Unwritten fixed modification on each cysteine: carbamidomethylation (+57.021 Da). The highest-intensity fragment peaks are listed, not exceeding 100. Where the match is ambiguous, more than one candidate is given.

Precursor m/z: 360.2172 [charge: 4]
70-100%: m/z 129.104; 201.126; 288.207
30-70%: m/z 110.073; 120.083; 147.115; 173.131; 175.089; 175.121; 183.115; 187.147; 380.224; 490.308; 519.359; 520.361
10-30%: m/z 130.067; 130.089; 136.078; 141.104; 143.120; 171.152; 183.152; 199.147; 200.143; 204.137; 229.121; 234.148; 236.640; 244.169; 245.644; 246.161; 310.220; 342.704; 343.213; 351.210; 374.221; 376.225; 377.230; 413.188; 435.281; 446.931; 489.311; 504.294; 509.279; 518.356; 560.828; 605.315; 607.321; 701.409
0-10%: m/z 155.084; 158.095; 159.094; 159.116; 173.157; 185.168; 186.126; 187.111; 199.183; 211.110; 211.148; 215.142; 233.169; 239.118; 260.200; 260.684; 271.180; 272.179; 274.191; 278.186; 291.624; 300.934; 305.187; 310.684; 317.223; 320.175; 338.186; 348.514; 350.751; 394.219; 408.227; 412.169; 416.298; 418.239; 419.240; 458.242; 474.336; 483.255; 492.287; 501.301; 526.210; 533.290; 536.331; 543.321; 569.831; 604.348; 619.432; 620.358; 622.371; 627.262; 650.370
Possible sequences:
1. VSIHTAKPGMVIGK [0.99]
Modified residues: none
Molecular formula: C64H112N18O17S
Theoretical neutral mass: 1436.8174 Da
Backbone bonds with an ion: 8 of 13
Cleavage: one end was not made by the enzyme
Assigned peaks: imm(H) at 110.073, y(1)-H2O at 129.104, y(1)-NH3 at 130.089, y(1) at 147.115, y(3)++ at 159.116, y(2)-H2O at 186.126, b(2) at 187.111, y(2) at 204.137, y(3) at 317.223, y(7)++ at 351.210, y(11)+++ at 380.224, y(13)+++ at 446.931, y(10)++ at 501.301, y(11)-H2O++ at 560.828, y(11)++ at 569.831, y(7) at 701.409

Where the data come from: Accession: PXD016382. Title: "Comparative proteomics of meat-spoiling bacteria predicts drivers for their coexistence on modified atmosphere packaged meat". Sample conditions: material: bacterial cells; medium: meat simulation medium; time: exponential growth phase. The peptides result from digestion with trypsin. MS/MS on Q Exactive HF-X, fragmentation by HCD.